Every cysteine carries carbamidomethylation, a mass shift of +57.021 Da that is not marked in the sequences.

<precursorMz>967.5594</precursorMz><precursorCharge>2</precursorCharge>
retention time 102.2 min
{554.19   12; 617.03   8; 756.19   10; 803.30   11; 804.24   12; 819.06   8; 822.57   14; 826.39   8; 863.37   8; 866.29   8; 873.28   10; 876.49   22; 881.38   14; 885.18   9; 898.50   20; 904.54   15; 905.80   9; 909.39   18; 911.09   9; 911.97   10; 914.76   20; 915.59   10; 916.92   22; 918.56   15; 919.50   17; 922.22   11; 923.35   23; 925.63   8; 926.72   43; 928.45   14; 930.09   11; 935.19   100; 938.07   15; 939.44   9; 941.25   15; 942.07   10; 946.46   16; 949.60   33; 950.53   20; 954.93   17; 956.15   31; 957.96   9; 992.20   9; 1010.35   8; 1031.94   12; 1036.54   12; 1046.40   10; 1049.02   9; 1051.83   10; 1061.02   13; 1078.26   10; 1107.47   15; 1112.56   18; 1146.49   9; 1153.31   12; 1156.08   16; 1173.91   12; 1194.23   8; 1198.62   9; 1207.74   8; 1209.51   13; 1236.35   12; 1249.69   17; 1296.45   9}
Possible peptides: {"[-17.0265]-QFLSILHTIPLIVVDSR": "high, 90%"}
Modified residues: cyclisation to pyroglutamate on the N-terminus
Calculated mass: 1933.1037 Da
Bond coverage: 4 of 16
Fragment ions: 923.35 is b8+ | 898.50 is y8+ | 1112.56 is y10+ | 1249.69 is y11+ | 822.57 is b7+ | 554.19 is b5-H2O+ | 1036.54 is b9+

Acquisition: The sample was digested using trypsin. Fragmentation was done with CID. The fragment scans are low resolution (about ±0.5 m/z).